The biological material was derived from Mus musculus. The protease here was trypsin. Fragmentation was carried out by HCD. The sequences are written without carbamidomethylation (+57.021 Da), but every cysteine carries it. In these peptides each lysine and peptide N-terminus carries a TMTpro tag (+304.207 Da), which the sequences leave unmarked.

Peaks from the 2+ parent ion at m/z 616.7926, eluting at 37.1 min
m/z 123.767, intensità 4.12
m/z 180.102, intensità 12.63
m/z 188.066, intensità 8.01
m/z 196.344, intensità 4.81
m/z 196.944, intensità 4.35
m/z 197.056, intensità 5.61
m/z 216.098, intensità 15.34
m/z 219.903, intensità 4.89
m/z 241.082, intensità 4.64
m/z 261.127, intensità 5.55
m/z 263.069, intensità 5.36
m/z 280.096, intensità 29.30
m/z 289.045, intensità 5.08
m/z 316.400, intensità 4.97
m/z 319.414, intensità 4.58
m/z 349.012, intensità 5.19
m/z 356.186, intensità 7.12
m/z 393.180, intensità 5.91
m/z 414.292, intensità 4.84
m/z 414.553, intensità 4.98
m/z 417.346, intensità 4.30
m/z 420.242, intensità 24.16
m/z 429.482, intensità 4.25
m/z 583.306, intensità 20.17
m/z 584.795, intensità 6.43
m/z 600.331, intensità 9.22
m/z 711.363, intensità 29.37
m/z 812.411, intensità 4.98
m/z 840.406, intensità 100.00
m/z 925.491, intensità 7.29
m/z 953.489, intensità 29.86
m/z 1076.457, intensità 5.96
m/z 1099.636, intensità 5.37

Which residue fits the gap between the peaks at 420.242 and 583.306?
The gap equals 163.064 and corresponds to tyrosine (Y), which has a residue mass of 163.063.

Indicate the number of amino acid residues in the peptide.
A total of 7 residues.

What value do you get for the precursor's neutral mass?
By the relation M = (m/z − 1.00728) × 2, M is 1231.571 Da.

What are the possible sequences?
DYQELM(ox)N 0.99

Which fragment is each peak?
216.098	y(2)-CH4SO
261.127	internal-LM(ox)
263.069	y(2)-NH3
280.096	y(2)
393.180	y(3)
420.242	b(1)
583.306	b(2)
584.795	p-CH4SO++
711.363	b(3)
812.411	a(4)
840.406	b(4)
925.491	a(5)
953.489	b(5)

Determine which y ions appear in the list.
y2 and y3.